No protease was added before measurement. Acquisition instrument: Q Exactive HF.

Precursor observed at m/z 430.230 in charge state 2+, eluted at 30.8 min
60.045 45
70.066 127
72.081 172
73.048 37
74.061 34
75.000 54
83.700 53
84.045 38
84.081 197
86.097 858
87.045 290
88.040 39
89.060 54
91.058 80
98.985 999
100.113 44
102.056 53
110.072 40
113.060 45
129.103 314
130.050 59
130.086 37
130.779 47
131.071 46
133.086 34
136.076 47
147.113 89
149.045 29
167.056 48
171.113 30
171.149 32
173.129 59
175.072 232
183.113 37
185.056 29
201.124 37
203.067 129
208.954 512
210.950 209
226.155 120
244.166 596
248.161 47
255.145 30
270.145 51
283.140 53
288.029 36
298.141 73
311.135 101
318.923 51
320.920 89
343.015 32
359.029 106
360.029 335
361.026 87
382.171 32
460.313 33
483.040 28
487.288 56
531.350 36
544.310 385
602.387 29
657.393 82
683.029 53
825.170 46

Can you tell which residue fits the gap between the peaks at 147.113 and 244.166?
The interval measures 97.053 and matches proline (P), residue mass 97.053.

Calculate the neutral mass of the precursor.
858.445 Da = 2 × (m/z − 1.00728).

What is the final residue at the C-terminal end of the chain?
The residue is lysine (K).

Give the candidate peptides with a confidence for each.
DSLGGSVPK
Probability: 99%

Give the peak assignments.
| m/z | ion |
|---|---|
| 86.097 | immonium L/I |
| 244.166 | y2 |
| 544.310 | y6 |
| 129.103 | y1-18 |
| 175.072 | a2 |
| 84.081 | immonium K-17 |
| 72.081 | immonium V |
| 203.067 | b2 |
| 70.066 | immonium P |
| 226.155 | y2-18 |
| 147.113 | y1 |
| 657.393 | y7 |
| 298.141 | b3-18 |
| 487.288 | y5 |
| 60.045 | immonium S |
| 88.040 | a1 |
| 130.086 | y1-17 |
| 185.056 | b2-18 |

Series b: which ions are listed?
b2.